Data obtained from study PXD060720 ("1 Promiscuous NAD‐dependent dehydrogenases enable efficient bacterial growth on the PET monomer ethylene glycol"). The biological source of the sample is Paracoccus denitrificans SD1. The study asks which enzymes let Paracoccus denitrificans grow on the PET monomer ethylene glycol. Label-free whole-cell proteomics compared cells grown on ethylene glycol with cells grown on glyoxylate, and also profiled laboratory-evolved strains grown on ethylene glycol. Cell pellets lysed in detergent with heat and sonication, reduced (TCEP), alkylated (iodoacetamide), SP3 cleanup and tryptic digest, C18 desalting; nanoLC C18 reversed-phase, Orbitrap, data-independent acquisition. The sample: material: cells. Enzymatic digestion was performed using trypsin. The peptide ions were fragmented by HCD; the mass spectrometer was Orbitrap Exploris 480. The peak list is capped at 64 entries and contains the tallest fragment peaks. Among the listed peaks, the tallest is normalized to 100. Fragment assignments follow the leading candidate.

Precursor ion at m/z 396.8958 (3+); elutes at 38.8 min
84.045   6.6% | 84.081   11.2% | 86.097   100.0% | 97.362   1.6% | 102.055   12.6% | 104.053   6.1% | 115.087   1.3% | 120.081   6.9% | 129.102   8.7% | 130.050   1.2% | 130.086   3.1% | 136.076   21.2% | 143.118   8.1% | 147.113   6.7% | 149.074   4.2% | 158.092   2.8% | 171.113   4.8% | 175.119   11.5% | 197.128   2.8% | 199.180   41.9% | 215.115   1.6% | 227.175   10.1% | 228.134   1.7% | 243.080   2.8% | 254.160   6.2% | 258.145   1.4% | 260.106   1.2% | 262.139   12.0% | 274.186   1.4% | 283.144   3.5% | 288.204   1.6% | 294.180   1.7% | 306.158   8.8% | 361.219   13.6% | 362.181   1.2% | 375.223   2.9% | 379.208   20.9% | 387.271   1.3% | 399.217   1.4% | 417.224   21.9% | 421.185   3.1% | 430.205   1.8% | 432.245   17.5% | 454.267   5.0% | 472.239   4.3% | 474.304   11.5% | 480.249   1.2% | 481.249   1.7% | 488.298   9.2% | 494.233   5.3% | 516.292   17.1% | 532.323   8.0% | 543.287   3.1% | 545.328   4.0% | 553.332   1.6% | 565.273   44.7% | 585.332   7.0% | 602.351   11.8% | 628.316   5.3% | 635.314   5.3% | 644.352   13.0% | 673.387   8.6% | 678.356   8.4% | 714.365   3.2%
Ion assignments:
147.113  y1+ +K
262.139  y2+ +D
375.223  y3+ +L
432.245  y4+ +G
545.328  y5+ +L
602.351  y6+ +G
673.387  y7+ +A
254.160  b2+ +RP
417.224  b3+ +Y
516.292  b4+ +V
644.352  b6+ +AG
129.102  y1-H2O+
130.086  y1-NH3+
399.217  b3-H2O+
488.298  a4+
143.118  internal-VA-CO
171.113  internal-VA
228.134  internal-VAG
84.081  K-NH3 immonium
86.097  L/I immonium
136.076  Y immonium
Peptide: RPYVAGLGLDK - confident, 99%
Calculated monoisotopic mass: 1187.6663 Da; Error: -0.6 ppm; Organism: Paracoccus denitrificans; Neutral mass: 1187.666 Da; Residues whose order the peaks leave open: R1-P2
Apparently also in the isolation window: LIADFGR [z=2] - y1+ 175.119, b2+ 227.175, y3+ 379.208, y4+ 494.233, y5+ 565.273, y6+ 678.356